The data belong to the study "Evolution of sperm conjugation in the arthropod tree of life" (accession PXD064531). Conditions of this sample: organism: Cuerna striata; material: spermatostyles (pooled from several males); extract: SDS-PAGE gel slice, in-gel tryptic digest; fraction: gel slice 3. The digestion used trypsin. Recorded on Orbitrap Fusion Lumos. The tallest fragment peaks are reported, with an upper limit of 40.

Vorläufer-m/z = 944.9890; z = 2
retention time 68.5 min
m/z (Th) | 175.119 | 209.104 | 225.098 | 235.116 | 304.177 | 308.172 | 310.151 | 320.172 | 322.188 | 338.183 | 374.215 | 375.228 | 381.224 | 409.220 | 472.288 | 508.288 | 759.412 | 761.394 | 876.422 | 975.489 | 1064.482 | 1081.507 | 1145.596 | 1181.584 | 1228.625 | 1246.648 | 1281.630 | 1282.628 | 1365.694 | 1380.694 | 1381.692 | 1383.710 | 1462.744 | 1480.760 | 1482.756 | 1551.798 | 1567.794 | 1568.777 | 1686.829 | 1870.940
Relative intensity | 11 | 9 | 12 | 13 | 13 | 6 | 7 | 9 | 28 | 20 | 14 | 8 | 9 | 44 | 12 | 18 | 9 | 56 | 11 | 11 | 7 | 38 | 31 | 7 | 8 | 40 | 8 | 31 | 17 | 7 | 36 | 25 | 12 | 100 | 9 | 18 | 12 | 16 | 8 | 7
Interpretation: AIHSPHTGIVDWAEVTR
Estimated probability: 99%
Elemental formula: C84H129N25O25 | Mass error: +2.3 ppm | Bond coverage: 9 of 16 | Measured neutral mass: 1887.963 Da
Assigned peaks: 175.119 [y1]; 225.098 [int. HS]; 304.177 [b3-H2O]; 320.172 [int. IHS-H2O]; 322.188 [b3]; 338.183 [int. IHS]; 381.224 [a4]; 409.220 [b4]; 761.394 [y6]; 876.422 [y7]; 975.489 [y8]; 1145.596 [y10]; 1228.625 [y11-H2O]; 1246.648 [y11]; 1365.694 [y12-H2O]; 1383.710 [y12]; 1462.744 [y13-H2O]; 1480.760 [y13]; 1567.794 [y14]; 1686.829 [y15-H2O]